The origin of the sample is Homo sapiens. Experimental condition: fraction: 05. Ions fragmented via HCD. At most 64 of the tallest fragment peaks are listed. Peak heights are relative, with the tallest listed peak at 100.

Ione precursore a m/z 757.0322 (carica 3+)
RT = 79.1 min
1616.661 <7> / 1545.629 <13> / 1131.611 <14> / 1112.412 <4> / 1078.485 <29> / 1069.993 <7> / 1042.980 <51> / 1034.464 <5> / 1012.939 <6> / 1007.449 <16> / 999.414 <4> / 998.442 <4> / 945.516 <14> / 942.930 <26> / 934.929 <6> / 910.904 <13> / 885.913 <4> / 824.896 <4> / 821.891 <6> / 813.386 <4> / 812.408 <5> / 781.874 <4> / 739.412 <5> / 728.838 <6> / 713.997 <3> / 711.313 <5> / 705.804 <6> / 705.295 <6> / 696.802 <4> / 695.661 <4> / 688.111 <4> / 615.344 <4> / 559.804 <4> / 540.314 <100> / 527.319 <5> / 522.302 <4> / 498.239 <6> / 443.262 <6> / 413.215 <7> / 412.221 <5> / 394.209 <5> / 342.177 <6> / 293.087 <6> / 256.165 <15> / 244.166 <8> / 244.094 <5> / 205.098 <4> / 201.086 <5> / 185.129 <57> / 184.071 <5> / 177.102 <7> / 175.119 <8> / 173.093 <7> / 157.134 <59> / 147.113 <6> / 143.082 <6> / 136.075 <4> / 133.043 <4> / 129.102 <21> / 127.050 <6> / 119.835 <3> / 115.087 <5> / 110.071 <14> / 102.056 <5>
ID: IAAENEEDEHSVNYKPPAQK
Reliability: very strong
Modified residues: none
Formula: C97H149N27O36
Monoisotopic mass: 2268.0659 Da
Share of listed intensity explained: 70%
Backbone bonds with an ion: 10 of 19
Protein: Rho GDP-dissociation inhibitor 1 (ARHGDIA, P52565)
Protein positions: 14-33
Precursor neutral mass: 2268.075 Da
Peaks accounted for: 102.056 Imm-E, 110.071 Imm-H, 115.087 internal-AA-CO, 129.102 y1-H2O, 136.075 Imm-Y, 143.082 internal-AA, 147.113 y1, 157.134 a2, 173.093 internal-AE-CO, 185.129 b2, 201.086 internal-AE, 244.094 internal-EN, 256.165 b3, 394.209 internal-PPAQ, 443.262 y4, 540.314 y5, 885.913 y15++, 942.930 y16++, 945.516 y8, 998.442 y17-H2O++, 1007.449 y17++, 1034.464 y18-NH3++, 1042.980 y18++, 1069.993 y19-NH3++, 1078.485 y19++, 1131.611 y10